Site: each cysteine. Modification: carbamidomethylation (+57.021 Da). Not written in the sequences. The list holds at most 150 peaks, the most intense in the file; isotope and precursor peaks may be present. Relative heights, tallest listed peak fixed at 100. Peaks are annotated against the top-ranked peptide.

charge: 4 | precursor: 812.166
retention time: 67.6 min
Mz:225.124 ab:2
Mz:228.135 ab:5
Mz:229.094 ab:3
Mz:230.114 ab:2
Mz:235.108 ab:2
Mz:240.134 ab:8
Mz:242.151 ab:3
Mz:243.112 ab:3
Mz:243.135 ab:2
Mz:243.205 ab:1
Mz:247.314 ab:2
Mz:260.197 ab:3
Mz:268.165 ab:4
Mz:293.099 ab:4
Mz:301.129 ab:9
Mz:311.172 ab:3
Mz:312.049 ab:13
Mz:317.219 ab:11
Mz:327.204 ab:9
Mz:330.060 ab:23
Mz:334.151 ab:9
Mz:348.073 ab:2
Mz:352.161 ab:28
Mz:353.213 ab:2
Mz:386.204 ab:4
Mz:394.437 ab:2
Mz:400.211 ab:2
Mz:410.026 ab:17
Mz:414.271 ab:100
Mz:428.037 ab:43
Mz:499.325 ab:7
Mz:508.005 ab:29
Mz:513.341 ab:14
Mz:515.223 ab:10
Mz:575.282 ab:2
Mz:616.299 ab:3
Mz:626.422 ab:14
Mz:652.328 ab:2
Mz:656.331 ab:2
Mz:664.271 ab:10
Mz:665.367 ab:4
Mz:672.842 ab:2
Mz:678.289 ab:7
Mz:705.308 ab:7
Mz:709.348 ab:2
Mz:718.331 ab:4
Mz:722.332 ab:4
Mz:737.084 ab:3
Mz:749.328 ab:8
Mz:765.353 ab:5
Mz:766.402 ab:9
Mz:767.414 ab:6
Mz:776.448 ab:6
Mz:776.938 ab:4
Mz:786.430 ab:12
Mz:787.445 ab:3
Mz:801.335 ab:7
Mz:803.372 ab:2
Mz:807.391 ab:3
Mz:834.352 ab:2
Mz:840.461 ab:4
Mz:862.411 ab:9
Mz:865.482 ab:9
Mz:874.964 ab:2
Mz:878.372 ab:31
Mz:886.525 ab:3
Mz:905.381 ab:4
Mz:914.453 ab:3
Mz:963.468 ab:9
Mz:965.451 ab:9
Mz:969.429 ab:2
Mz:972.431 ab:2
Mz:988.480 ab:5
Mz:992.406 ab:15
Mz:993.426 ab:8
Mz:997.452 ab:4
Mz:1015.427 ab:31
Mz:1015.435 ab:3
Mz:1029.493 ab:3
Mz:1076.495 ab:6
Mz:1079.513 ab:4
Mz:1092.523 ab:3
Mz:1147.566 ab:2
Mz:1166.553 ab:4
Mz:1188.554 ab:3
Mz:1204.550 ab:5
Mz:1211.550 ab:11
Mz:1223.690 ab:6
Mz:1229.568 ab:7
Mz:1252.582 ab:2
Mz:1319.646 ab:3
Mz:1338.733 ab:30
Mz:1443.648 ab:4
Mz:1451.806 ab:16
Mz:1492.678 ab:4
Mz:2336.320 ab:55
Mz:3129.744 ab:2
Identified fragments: {"414.271": "y(4)", "878.372": "b(7)", "1015.427": "b(8)", "352.161": "b(3)", "626.422": "y(6)", "513.341": "y(5)", "317.219": "y(3)", "1211.550": "b(10)-H2O", "515.223": "b(4)", "327.204": "internal-NVI", "334.151": "b(3)-H2O", "749.328": "b(6)", "678.289": "b(5)", "1229.568": "b(10)", "722.332": "b(12)++", "997.452": "b(18)++", "1443.648": "b(12)", "268.165": "internal-PIG", "807.391": "b(14)++", "1252.582": "b(22)-NH3++"}
Peptide call: DVHYYAEHITVDIGHADGWLNNVIVPIGK
Match probability: 0.99
Formula: C149H221N39O43; Monoisotopic mass: 3244.6305 Da; Explained intensity: 37%; Bond coverage: 14 of 28; Measured neutral mass: 3244.635 Da; Order taken from the database: D1-H3, I9-T10, V11-D12, I13-G14, H15-G18, W19-V23, I27-K29

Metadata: Digestion: trypsin.